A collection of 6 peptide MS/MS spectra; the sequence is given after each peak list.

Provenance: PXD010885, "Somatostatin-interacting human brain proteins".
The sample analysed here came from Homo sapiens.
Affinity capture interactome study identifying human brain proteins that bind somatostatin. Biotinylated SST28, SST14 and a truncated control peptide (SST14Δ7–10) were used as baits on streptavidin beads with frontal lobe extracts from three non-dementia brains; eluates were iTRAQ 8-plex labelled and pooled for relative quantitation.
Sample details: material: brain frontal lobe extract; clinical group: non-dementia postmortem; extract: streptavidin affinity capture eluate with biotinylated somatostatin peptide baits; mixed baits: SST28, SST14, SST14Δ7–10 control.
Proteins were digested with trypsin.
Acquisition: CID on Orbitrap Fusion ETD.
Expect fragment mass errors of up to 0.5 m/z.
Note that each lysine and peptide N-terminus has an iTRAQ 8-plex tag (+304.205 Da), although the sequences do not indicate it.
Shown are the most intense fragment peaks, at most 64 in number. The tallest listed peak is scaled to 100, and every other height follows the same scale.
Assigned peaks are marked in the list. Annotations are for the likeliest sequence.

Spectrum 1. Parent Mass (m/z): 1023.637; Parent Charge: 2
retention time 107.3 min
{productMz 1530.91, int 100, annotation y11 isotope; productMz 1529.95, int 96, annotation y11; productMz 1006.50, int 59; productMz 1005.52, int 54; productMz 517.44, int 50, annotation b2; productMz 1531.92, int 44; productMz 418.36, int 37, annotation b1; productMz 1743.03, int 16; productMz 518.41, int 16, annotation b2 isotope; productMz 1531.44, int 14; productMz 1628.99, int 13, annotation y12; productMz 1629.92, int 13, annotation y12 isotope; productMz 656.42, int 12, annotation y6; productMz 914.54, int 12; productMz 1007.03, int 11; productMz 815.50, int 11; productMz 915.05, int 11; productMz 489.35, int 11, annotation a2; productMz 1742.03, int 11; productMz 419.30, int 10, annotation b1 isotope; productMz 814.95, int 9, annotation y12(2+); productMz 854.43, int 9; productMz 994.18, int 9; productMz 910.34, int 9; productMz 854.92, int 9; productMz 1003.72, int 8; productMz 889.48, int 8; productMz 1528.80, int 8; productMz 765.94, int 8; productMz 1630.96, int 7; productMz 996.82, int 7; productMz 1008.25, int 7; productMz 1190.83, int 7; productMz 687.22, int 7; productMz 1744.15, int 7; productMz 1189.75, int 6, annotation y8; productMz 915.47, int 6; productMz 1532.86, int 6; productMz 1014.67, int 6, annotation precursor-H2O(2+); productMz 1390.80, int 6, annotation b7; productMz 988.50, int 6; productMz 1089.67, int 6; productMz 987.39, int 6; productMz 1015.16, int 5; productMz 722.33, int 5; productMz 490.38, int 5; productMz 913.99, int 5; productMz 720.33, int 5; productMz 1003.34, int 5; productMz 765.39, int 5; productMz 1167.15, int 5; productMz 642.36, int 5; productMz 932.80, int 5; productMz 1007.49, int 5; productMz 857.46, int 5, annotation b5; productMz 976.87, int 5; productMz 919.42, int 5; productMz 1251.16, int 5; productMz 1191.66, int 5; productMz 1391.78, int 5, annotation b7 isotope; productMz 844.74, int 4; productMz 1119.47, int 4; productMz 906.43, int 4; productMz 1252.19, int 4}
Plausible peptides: {"LVPGWTKPITIGR": "90%"}
Monoisotopic mass: 2045.2611 Da | Intensity explained: 46% | Cleavages seen: 4 of 12 | Organism: Homo sapiens | Precursor neutral mass: 2045.259 Da

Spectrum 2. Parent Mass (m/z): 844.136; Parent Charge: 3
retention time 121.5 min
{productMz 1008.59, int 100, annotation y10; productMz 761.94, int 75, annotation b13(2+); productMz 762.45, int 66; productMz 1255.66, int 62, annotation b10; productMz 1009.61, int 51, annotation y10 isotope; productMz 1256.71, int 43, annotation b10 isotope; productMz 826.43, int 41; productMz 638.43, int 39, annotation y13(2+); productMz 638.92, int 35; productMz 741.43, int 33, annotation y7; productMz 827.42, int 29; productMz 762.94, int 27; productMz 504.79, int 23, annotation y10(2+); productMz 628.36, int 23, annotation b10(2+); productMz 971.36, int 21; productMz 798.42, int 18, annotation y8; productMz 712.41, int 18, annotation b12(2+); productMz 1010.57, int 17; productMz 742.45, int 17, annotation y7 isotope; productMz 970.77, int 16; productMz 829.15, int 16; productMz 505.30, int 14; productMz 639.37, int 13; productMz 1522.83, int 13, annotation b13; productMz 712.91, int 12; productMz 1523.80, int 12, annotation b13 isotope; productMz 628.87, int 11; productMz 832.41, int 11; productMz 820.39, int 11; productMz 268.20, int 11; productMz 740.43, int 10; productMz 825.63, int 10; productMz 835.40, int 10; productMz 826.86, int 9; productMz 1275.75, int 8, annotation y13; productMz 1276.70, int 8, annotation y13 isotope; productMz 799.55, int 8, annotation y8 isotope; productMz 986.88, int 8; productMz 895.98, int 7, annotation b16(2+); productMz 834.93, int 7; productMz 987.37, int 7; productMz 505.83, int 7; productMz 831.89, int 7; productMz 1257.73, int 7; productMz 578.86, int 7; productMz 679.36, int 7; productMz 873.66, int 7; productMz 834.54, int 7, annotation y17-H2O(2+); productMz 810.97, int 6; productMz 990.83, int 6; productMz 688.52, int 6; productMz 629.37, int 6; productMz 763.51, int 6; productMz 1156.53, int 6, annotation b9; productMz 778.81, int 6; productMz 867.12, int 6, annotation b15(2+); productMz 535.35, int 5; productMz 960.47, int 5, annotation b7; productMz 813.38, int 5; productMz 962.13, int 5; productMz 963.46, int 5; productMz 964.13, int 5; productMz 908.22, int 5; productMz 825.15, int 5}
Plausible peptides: {"ASPSPTDPVVPAVPIGPPPAGFR": "90%"}
Monoisotopic mass: 2529.3898 Da | Intensity explained: 52% | Cleavages seen: 7 of 22 | Organism: Homo sapiens | Precursor neutral mass: 2529.386 Da

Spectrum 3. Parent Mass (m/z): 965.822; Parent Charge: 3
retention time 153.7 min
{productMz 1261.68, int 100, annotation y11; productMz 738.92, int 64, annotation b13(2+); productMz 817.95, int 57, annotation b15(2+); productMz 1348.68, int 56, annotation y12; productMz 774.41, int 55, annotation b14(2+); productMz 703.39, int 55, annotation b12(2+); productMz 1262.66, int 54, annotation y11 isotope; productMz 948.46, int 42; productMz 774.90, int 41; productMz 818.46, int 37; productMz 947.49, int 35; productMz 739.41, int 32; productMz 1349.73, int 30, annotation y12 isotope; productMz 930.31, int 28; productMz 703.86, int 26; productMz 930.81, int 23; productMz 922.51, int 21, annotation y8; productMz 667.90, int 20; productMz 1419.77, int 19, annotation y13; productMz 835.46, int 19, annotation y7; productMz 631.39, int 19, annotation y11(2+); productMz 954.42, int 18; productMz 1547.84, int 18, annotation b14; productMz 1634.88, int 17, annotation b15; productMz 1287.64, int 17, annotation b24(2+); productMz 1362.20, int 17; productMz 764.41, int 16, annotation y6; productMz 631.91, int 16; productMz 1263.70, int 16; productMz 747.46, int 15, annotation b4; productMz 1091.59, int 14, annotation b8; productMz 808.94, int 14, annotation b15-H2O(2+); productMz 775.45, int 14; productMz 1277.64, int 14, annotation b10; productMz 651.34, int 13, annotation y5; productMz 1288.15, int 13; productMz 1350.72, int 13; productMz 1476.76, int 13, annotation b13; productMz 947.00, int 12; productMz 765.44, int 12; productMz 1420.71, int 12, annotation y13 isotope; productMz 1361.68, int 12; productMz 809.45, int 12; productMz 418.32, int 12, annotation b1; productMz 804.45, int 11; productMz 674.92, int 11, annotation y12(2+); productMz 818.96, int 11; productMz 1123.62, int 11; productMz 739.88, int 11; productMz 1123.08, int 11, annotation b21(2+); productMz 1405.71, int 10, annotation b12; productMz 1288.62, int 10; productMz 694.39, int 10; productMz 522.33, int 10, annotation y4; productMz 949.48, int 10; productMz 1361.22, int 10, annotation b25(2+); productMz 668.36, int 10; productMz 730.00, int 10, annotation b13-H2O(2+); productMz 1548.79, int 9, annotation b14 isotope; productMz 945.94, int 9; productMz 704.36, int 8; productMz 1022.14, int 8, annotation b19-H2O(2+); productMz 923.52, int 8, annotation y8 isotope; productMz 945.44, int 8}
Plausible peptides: {"LSLESEGAGEGAAASPELSALEEAFR": "99%"}
Monoisotopic mass: 2894.4452 Da | Intensity explained: 60% | Cleavages seen: 15 of 25 | Organism: Homo sapiens | Precursor neutral mass: 2894.444 Da

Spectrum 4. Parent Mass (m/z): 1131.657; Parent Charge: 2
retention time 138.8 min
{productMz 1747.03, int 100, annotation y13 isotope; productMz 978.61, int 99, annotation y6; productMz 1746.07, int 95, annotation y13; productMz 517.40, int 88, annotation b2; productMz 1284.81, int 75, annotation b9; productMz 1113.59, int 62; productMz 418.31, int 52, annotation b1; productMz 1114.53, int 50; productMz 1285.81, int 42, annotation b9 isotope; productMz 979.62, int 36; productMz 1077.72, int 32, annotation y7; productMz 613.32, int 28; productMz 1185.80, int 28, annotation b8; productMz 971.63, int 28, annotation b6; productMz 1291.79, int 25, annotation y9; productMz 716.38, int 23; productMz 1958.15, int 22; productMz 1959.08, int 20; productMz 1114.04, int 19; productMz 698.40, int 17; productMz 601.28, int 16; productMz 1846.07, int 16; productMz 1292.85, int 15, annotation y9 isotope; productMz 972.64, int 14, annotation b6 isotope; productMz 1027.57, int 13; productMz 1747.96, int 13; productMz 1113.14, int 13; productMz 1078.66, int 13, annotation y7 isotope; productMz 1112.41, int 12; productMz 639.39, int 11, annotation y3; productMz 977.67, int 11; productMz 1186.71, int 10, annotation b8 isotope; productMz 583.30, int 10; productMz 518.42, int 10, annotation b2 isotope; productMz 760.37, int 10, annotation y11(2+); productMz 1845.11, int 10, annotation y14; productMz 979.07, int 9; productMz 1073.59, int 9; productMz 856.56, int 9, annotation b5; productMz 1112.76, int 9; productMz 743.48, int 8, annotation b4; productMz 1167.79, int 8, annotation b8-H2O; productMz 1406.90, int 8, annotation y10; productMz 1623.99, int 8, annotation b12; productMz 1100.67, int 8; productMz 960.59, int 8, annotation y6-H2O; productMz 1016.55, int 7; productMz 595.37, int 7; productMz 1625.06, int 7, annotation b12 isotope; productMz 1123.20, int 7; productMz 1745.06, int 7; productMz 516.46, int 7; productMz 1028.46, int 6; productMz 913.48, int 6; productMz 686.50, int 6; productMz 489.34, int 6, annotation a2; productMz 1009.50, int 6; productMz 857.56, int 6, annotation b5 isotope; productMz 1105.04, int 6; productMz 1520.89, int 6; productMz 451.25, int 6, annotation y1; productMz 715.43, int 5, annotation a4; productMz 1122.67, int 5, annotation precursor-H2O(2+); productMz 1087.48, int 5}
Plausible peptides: {"LVPELDTIVPLESTK": "90%"}
Monoisotopic mass: 2261.3344 Da | Intensity explained: 63% | Cleavages seen: 9 of 14 | Organism: Homo sapiens | Precursor neutral mass: 2261.299 Da

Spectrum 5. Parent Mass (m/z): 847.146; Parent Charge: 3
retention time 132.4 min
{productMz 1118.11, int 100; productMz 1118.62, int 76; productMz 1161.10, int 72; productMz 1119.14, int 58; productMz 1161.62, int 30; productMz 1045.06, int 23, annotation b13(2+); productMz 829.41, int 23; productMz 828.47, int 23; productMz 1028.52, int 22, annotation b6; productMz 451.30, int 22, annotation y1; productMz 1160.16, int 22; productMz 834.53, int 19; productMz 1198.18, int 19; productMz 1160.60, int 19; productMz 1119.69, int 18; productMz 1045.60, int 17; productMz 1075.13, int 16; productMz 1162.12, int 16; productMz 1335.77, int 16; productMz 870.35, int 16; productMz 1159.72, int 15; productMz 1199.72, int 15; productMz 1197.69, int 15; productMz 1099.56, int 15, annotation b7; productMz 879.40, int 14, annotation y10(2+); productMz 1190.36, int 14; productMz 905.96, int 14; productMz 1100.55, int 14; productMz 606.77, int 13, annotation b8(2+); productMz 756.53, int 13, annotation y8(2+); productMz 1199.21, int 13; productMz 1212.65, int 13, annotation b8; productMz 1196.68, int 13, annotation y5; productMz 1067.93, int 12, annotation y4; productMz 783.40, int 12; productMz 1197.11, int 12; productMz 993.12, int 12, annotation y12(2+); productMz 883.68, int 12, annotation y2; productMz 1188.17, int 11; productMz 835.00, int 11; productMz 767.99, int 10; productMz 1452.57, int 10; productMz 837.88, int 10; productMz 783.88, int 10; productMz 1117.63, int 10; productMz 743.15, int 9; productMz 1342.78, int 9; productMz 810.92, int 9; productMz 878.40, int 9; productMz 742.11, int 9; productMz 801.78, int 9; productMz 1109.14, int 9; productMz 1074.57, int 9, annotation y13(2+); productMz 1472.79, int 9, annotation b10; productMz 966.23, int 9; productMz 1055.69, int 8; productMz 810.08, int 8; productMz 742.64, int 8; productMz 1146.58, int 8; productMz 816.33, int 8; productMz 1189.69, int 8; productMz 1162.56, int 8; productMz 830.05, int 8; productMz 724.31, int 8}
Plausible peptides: {"SYLNMDAIMEAIKK": "90%"}
Monoisotopic mass: 2538.4318 Da | Intensity explained: 18% | Cleavages seen: 10 of 13 | Organism: Homo sapiens | Precursor neutral mass: 2538.416 Da

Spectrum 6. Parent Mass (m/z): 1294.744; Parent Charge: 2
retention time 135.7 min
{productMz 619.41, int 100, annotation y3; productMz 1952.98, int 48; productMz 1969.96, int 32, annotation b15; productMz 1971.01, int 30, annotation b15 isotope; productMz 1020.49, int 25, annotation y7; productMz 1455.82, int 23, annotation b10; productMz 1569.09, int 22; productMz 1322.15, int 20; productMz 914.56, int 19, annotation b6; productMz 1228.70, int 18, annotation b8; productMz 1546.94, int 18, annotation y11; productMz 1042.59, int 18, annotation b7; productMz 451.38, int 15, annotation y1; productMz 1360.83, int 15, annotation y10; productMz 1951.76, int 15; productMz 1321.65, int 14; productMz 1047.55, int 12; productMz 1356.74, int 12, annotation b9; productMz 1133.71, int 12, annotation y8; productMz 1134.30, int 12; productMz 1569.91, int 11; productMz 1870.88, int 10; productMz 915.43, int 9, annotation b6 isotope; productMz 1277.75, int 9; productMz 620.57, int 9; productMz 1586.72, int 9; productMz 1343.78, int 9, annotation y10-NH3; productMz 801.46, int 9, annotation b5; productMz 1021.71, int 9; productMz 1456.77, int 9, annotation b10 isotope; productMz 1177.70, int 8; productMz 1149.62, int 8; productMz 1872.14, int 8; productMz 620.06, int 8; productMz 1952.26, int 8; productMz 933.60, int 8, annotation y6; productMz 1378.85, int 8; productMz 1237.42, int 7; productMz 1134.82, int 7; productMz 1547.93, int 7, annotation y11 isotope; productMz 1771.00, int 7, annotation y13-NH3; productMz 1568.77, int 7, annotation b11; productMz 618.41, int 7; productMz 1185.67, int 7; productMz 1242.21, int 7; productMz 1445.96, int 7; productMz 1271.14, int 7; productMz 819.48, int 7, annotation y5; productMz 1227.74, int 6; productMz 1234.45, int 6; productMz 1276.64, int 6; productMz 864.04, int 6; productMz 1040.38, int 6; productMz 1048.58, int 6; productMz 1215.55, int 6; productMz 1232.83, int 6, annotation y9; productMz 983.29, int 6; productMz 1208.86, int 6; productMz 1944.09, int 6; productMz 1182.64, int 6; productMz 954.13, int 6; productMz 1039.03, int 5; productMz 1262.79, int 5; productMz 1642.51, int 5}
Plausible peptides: {"SPAQILQWQVLSNTVPAK": "99%"}
Monoisotopic mass: 2587.4947 Da | Intensity explained: 52% | Cleavages seen: 11 of 17 | Organism: Bos taurus | Precursor neutral mass: 2587.473 Da